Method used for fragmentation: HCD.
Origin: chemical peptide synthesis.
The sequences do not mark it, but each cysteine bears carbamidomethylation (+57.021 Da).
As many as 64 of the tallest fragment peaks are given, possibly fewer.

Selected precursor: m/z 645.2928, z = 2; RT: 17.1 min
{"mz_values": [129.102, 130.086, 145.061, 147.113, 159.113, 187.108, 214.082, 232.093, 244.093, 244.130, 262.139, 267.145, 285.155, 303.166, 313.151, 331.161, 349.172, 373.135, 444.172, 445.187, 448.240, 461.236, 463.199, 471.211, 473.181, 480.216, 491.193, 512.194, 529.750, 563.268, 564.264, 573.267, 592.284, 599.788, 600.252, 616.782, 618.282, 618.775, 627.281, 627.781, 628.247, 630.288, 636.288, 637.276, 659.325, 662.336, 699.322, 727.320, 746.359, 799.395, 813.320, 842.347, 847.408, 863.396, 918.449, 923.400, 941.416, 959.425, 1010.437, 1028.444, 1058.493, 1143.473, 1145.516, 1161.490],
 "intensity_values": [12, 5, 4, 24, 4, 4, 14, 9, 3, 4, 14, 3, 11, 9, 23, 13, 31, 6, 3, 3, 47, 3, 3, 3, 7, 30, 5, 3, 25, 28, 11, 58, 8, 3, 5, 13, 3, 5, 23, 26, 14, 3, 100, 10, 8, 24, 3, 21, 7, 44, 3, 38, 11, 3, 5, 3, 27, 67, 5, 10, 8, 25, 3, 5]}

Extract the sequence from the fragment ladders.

The precursor sits at m/z 645.2928 with charge 2+, so the neutral mass is 1288.571 Da.

y series, read from the C-terminus, starting from water plus a proton (19.018):
y1 147.113: +128.095 = K
y2 262.139: +115.026 = D
y3 349.172: +87.033 = S
y4 448.240: +99.068 = V
y5 563.268: +115.028 = D
y6 662.336: +99.068 = V
y7 799.395: +137.059 = H
y8 959.425: +160.030 = C(+57.02)
y9 1058.493: +99.068 = V
y10 1145.516: +87.023 = S
Last y ion to whole peptide (MH+): 144.06 = tentatively G + S, order unknown

The b ions, taken from the N-terminus, build up from a proton (1.007):
b2 145.061: +144.054 = tentatively G + S, order unknown
b3 232.093: +87.032 = S
b4 331.161: +99.068 = V
b5 491.193: +160.032 = C(+57.02)
b6 628.247: +137.054 = H
b7 727.320: +99.073 = V
b8 842.347: +115.027 = D
b9 941.416: +99.069 = V
b10 1028.444: +87.028 = S
b11 1143.473: +115.029 = D
What remains between the final b ion and the whole peptide (MH+, less water)? 128.09 = K

These steps get as far as {144.054}SVCHVDVSDK, leaving the gaps open.

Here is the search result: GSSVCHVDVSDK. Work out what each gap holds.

GS weighs 144.053, for the gap of 144.054.
The peptide's calculated mass is 1288.572 Da.

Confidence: 0.99
Matched peaks: [(147.113, "y1"), (262.139, "y2"), (349.172, "y3"), (448.240, "y4"), (563.268, "y5"), (662.336, "y6"), (799.395, "y7"), (959.425, "y8"), (480.216, "y8++"), (1058.493, "y9"), (529.750, "y9++"), (1145.516, "y10"), (573.267, "y10++"), (616.782, "y11++"), (145.061, "b2"), (232.093, "b3"), (331.161, "b4"), (491.193, "b5"), (628.247, "b6"), (727.320, "b7"), (842.347, "b8"), (941.416, "b9"), (471.211, "b9++"), (1028.444, "b10"), (1143.473, "b11"), (129.102, "y1-H2O"), (130.086, "y1-NH3"), (244.130, "y2-H2O"), (564.264, "y10-H2O++"), (214.082, "b3-H2O"), (313.151, "b4-H2O"), (473.181, "b5-H2O"), (923.400, "b9-H2O"), (1010.437, "b10-H2O"), (303.166, "a4"), (463.199, "a5"), (600.252, "a6"), (699.322, "a7"), (636.288, "precursor-H2O++"), (159.113, "internal SV-CO"), (187.108, "internal SV"), (512.194, "internal CHVD")]